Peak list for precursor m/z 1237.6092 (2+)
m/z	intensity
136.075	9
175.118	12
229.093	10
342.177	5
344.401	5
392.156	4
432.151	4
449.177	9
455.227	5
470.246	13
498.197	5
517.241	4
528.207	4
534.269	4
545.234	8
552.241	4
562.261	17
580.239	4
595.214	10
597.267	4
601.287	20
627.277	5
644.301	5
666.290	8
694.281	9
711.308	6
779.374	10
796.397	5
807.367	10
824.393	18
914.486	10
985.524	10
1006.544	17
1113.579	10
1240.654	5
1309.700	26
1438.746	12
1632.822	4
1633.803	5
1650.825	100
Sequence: VYGYNNIPDEPVQASLIMGTHR
Estimated confidence: 99%
Alternative assignments: none found
Calculated mass: 2473.2060 Da | Precursor mass error: -0.9 ppm | Explained intensity: 73% | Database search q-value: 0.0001 | Protein: Phenylalanine--tRNA ligase beta subunit (pheT, Q8XE32) | Residues: 468-489 | Observed mass: 2473.204 Da | Order not shown by the fragments: V1-N5, P8-D9, P11-V12, S15-I17, G19-H21
Ions assigned: 1650.83: y15+ | 1309.70: y12+ | 601.29: y5+ | 824.39: b7+ | 470.25: y4+ | 175.12: y1+ | 1438.75: y13+ | 914.49: y8+ | 807.37: b7-NH3+ | 229.09: NN internal | 1113.58: y10+ | 985.52: y9+ | 449.18: GYNN internal | 694.28: b6-NH3+ | 136.08: imm Y | 711.31: b6+ | 796.40: a7+ | 1633.80: y15-NH3+ | 342.18: NNI internal | 498.20: YGYN internal | 392.16: YNN internal | 597.27: b5+ | 580.24: b5-NH3+ | 1632.82: y15-H2O+

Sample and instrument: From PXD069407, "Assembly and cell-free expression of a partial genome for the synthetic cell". A multicistronic plasmid carrying several genes relevant to a synthetic cell, forming a partial minimal genome, was expressed in the recombinant PURE cell-free system. Recorded for this sample: material: cell-free expression reaction (PURE system); time: 16 h at 37 °C; extract: tryptic digest. Cleaved with trypsin. Analysis was carried out on Q Exactive.